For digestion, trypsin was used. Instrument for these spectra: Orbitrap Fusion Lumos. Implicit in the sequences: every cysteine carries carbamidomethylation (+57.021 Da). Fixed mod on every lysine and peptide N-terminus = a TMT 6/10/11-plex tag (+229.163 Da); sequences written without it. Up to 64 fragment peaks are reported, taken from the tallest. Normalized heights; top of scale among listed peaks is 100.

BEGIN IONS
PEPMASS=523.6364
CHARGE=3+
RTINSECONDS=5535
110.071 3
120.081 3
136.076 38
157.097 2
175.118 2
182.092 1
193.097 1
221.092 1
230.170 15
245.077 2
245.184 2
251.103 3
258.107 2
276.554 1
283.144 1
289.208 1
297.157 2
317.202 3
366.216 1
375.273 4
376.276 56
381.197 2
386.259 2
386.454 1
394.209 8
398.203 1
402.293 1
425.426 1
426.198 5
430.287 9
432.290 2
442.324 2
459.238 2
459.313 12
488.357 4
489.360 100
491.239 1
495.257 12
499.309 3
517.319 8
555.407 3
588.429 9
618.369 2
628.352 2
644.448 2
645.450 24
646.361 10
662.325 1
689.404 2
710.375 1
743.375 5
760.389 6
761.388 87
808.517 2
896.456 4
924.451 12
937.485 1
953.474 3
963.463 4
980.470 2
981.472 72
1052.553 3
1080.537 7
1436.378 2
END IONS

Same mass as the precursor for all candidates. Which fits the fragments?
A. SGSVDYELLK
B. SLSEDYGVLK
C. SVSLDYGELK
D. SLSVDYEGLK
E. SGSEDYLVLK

B, namely SLSEDYGVLK.

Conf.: 0.99
Explained peaks: 489.36 (y2) | 761.39 (b5) | 981.47 (b7) | 376.28 (y1) | 136.08 (immonium Y) | 645.45 (y4) | 230.17 (cleaved tag) | 924.45 (b6) | 646.36 (b4) | 430.29 (b2) | 588.43 (y3) | 517.32 (b3) | 1080.54 (b8) | 743.38 (b5-H2O) | 963.46 (b7-H2O) | 896.46 (a6) | 1052.55 (a8) | 317.20 (b1) | 499.31 (b3-H2O) | 953.47 (a7) | 628.35 (b4-H2O) | 245.18 (y2++) | 808.52 (y5) | 618.37 (a4) | 245.08 (int. ED) | 157.10 (int. GV) | 221.09 (int. YG) | 402.29 (a2) | 289.21 (a1) | 193.10 (int. YG-CO)